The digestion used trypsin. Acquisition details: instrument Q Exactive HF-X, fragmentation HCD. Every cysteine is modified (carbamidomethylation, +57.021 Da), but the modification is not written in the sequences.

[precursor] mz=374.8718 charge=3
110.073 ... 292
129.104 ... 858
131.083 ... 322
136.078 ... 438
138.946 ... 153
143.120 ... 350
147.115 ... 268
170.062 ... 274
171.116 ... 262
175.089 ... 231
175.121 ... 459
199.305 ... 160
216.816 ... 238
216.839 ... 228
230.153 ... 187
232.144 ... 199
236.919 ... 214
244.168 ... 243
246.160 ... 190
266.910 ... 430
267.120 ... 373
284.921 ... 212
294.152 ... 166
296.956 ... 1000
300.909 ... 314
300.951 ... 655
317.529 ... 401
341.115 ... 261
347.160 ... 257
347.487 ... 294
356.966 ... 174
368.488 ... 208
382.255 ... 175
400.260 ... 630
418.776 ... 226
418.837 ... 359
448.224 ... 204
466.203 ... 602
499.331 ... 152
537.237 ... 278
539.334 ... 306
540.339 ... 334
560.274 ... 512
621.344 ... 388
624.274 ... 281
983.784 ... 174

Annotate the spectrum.
y1 147.115, y2 294.152, y4 466.203, y5 537.237, y6 624.274, b4 400.260, b5 499.331, y1-H2O 129.104, y2-CH4SO 230.153, y6-CH4SO 560.274

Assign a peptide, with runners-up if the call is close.
KSALVSAGDM[Oxidation]K [0.99]

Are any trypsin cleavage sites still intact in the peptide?
1, located after K1.

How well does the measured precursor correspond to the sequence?
Theoretical m/z = 374.8656, thus error = +16.5 ppm.

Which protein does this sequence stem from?
Large ribosomal subunit protein bL35 (rpmI, A0A1D2KL98, Brochothrix thermosphacta), residues 46 to 56.

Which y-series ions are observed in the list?
y1, y2, y4, y5 and y6.